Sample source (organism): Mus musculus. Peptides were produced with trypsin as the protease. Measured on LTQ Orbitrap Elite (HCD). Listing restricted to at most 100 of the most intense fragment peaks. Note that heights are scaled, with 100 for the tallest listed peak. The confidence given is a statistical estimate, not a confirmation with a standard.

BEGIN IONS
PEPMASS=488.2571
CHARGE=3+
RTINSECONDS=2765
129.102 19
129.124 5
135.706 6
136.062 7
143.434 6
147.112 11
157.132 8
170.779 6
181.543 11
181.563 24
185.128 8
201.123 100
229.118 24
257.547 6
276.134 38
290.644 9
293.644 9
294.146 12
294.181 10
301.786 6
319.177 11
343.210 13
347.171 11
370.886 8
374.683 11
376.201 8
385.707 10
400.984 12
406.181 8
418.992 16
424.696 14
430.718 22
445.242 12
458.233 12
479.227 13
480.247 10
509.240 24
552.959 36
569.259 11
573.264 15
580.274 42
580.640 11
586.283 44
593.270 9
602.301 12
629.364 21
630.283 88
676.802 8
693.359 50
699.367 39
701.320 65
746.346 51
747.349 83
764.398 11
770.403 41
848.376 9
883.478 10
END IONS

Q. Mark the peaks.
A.
147.112  y1 +K
294.146  y2 +M(ox)
509.240  y4 +TN
580.274  y5 +A
290.644  y5(2+)
693.359  y6 +L
764.398  y7 +A
458.233  b4
586.283  b5 +Q
293.644  b5(2+)
699.367  b6 +L
770.403  b7 +A
385.707  b7(2+)
883.478  b8 +L
129.102  y1-18
445.242  y4-64
629.364  y6-64
569.259  b5-17

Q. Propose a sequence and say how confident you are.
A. KAEEQLALATNM(ox)K
P(correct): 0.99

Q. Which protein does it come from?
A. Neutrophil cytosol factor 2 (Ncf2, O70145), residues 139 to 151.